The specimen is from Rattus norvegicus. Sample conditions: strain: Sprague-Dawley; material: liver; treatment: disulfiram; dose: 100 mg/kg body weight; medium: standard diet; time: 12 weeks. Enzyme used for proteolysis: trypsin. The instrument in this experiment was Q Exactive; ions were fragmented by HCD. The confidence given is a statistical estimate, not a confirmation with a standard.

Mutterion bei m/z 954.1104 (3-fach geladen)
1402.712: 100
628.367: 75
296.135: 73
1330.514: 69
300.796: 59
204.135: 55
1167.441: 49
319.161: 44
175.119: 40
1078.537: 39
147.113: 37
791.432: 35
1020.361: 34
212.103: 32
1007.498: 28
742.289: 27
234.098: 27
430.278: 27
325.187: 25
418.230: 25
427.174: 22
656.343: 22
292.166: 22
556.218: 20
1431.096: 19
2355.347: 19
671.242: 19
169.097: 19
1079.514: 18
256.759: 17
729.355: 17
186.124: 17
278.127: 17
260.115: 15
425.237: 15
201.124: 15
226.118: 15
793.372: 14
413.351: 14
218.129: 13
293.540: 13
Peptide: GTHMEN(+0.98)AYDFYKPNLASEYPLVDGK [near certain, 99%]
PTMs: deamidation on N6 | Chemical formula: C129H186N30O42S | Explained intensity: 70% | Backbone bonds with an ion: 17 of 24 | Source protein: Hydroxymethylglutaryl-CoA synthase, mitochondrial (Hmgcs2, P22791) | Position in protein: 232-256 | Species: Rattus norvegicus | Measured neutral mass: 2859.309 Da | Order not fixed by the main ion series: G1-H3, Y8-D9, P13-L15, S17-E18, P20-L21
Fragment assignments:
1402.712: 100 <y13>
628.367: 75 <y6>
296.135: 73 <b3>
1330.514: 69 <b11>
300.796: 59 <none>
204.135: 55 <y2>
1167.441: 49 <b10>
319.161: 44 <y3>
175.119: 40 <none>
1078.537: 39 <y10>
147.113: 37 <y1>
791.432: 35 <y7>
1020.361: 34 <b9>
212.103: 32 <PN internal>
1007.498: 28 <y9>
742.289: 27 <b7>
234.098: 27 <none>
430.278: 27 <none>
325.187: 25 <PNL internal>
418.230: 25 <y4>
427.174: 22 <b4>
656.343: 22 <none>
292.166: 22 <YK internal>
556.218: 20 <b5>
1431.096: 19 <none>
2355.347: 19 <none>
671.242: 19 <b6>
169.097: 19 <none>
1079.514: 18 <none>
256.759: 17 <none>
729.355: 17 <none>
186.124: 17 <y2-H2O>
278.127: 17 <b3-H2O>
260.115: 15 <none>
425.237: 15 <PLVD internal>
201.124: 15 <none>
226.118: 15 <none>
793.372: 14 <none>
413.351: 14 <none>
218.129: 13 <none>
293.540: 13 <none>